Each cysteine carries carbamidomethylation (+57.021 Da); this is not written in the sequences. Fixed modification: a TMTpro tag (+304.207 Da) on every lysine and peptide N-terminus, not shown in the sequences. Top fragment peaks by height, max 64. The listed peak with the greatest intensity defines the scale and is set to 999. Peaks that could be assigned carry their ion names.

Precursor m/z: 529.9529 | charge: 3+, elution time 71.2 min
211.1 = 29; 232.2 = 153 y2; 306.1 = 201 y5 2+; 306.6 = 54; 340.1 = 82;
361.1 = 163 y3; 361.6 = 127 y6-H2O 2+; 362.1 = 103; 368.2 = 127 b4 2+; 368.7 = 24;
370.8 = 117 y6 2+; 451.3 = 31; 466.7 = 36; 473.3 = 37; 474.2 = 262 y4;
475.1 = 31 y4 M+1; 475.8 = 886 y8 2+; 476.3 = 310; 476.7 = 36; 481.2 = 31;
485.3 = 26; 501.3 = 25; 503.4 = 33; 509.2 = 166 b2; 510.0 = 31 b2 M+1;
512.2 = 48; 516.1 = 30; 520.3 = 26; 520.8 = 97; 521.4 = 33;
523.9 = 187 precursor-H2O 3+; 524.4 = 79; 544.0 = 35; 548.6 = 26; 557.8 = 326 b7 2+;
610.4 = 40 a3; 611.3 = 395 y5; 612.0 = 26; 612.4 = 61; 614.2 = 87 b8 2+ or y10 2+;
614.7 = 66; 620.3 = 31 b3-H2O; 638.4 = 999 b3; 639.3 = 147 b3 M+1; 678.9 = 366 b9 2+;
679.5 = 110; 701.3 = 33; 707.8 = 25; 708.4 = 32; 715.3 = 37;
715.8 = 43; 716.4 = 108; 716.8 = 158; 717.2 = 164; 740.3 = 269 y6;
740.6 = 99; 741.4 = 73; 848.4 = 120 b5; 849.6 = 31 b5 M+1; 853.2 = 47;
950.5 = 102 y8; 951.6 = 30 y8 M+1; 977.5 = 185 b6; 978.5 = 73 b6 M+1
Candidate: GFEPLEHLEGR
Estimated confidence: confident
PTMs: only the fixed ones; Theoretical neutral mass: 1586.8377 Da; Matched intensity: 71%; Backbone bonds with an ion: 8 of 10; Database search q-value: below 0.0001; Source protein: Polyketide chain length factor (KY5_6668c, A0A291QJK1); Protein positions: 55-65; Protein's organism: Streptomyces formicae; Measured neutral mass: 1586.837 Da; Order taken from the database: G1-F2, G10-R11

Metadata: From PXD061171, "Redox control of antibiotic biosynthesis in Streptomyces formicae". The sample derives from Streptomyces formicae. Sample details: material: whole-cell biomass; medium: SFM agar; time: 5 days growth. The protease used was trypsin. Recorded with CID fragmentation (instrument: Orbitrap Eclipse). Fragments were measured at unit resolution, so match them within 0.5 m/z.